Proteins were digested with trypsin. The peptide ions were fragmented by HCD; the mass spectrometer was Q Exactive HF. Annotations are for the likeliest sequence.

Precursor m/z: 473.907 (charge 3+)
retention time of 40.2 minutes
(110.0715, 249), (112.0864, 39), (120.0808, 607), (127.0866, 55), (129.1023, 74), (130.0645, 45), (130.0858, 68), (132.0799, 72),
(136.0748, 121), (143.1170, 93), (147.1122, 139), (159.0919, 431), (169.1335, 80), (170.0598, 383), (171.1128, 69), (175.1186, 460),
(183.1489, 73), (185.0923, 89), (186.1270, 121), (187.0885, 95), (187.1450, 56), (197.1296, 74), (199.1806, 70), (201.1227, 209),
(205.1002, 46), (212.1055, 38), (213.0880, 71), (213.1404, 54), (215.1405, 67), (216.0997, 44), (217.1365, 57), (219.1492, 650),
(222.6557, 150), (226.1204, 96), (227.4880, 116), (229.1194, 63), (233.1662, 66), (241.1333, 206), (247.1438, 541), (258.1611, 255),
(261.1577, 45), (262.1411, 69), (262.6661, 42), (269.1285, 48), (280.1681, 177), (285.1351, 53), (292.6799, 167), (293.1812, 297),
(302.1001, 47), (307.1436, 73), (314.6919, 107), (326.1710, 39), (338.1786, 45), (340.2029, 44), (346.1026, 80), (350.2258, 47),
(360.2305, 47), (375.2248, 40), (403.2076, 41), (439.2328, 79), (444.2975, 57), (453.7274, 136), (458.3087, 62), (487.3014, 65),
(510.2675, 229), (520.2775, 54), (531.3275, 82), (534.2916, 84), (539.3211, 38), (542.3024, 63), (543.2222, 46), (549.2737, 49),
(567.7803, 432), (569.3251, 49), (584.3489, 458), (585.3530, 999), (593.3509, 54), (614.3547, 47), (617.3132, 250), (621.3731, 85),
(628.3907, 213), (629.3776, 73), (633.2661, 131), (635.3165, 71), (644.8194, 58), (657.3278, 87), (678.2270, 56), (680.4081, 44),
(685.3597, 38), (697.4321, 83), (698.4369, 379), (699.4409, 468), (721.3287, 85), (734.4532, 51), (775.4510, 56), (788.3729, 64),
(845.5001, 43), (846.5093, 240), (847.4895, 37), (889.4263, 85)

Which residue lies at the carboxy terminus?
Arginine, symbol R.

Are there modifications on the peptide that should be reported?
No modifications to list.

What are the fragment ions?
112.0864  immonium R-17
159.0919  immonium W
175.1186  y1
222.6557  y3^2
258.1611  a2
280.1681  y4^2
403.2076  y6^2
444.2975  y3
453.7274  y7^2
510.2675  y8^2
542.3024  y4-17
567.7803  y9^2
617.3132  y10^2
657.3278  y5-17
788.3729  y6-17
889.4263  y7-17

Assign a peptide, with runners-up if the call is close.
  WVDLTMDDIRR, near certain

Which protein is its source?
Phosphatidylinositol transfer protein alpha isoform (PITPNA, Q2HJ54), residues 235 to 245.

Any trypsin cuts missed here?
1 (after R10).